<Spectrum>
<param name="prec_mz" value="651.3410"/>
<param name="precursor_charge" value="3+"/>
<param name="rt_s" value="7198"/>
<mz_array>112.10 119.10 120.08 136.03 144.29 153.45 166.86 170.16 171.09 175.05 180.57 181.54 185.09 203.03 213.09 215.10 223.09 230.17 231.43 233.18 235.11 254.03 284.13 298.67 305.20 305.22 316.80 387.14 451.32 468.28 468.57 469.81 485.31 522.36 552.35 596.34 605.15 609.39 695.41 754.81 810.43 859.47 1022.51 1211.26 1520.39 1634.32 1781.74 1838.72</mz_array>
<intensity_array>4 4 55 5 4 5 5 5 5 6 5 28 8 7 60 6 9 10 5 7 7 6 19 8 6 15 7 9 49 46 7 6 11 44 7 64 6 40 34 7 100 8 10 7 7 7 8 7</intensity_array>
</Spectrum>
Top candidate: (+304.21)-YQVDPDACFSAK(+304.21)
Probability: 0.99
Lower-ranked matches: none close
Elemental formula: C75[13C]14H136N16[15N]4O26S
Calculated monoisotopic mass: 1951.0006 Da
Intensity explained: 73%
Organism: Mus musculus
Measured neutral mass: 1951.001 Da
Peak assignments:
120.08  imm. F
175.05  int AC
185.09  int DP-CO
213.09  int DP
215.10  int VD
235.11  int FS
284.13  int PDA
305.20  y3++
305.22  intact tag
387.14  int PDAC
451.32  y1
468.28  b1
522.36  y2
596.34  b2
609.39  y3
695.41  b3
810.43  b4
859.47  y5

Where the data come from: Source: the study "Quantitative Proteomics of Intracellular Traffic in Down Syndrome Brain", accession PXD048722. The origin of the sample is Mus musculus. Sample conditions: strain: Ts65Dn x B6C3F1 offspring; material: cerebral cortex synaptic fraction; extract: Triton-insoluble synaptic fraction. Protease used: trypsin. Acquired on Orbitrap Fusion.